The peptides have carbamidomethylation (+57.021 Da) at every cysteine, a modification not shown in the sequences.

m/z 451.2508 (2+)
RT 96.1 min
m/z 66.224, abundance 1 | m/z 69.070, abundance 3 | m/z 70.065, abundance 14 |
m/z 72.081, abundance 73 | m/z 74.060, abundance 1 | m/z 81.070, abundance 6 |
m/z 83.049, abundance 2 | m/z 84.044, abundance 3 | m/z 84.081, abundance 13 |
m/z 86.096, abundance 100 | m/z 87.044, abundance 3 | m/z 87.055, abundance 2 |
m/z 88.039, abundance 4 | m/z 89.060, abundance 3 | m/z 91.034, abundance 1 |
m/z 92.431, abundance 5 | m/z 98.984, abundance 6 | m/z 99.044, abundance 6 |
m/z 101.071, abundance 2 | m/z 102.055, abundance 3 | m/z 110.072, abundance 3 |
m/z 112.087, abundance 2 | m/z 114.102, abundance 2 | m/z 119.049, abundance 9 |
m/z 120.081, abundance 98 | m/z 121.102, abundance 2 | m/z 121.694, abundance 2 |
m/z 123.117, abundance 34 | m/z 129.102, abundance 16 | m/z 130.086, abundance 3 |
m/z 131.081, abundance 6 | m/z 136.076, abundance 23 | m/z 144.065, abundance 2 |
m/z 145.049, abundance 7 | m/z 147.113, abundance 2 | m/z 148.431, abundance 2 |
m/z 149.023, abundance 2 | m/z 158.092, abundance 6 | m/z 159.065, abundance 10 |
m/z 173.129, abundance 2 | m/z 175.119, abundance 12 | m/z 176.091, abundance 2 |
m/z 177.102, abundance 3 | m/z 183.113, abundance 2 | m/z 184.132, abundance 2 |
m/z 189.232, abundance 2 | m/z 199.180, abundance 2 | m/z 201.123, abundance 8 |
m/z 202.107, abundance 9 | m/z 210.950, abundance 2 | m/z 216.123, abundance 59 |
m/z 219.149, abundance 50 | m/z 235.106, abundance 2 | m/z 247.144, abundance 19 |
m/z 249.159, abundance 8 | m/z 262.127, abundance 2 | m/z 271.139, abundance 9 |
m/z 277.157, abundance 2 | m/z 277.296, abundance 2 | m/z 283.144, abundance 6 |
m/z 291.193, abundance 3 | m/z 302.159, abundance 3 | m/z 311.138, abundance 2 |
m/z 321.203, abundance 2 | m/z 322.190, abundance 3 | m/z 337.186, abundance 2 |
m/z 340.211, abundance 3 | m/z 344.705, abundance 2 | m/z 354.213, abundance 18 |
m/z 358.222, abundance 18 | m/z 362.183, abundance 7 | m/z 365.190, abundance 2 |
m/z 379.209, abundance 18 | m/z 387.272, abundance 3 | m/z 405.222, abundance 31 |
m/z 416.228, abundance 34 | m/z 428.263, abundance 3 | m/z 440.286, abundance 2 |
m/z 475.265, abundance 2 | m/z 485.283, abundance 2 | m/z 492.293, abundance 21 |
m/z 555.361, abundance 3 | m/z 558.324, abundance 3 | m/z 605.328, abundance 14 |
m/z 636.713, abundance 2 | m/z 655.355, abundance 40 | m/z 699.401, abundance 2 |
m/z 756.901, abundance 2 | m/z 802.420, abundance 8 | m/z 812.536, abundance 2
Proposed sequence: VFYIGFR
Reliability: confident
PTMs: none | Monoisotopic mass: 900.4858 Da | Intensity explained: 53% | Bonds covered: 6 of 6 | Precursor neutral mass: 900.487 Da | Order not fixed by the main ion series: none
Peak labels:
72.081 immonium V
86.096 immonium L/I
112.087 immonium R-NH3
120.081 immonium F
136.076 immonium Y
158.092 y1-NH3
175.119 y1
219.149 a2
247.144 b2
249.159 YI-CO internal
277.157 YI internal
283.144 FY-CO internal
311.138 FY internal
322.190 y2
362.183 y3-NH3
379.209 y3
475.265 y4-NH3
492.293 y4
655.355 y5
802.420 y6

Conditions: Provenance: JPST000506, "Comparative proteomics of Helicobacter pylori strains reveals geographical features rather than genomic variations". Sample details: organism: Helicobacter pylori. Protein digestion was performed with trypsin.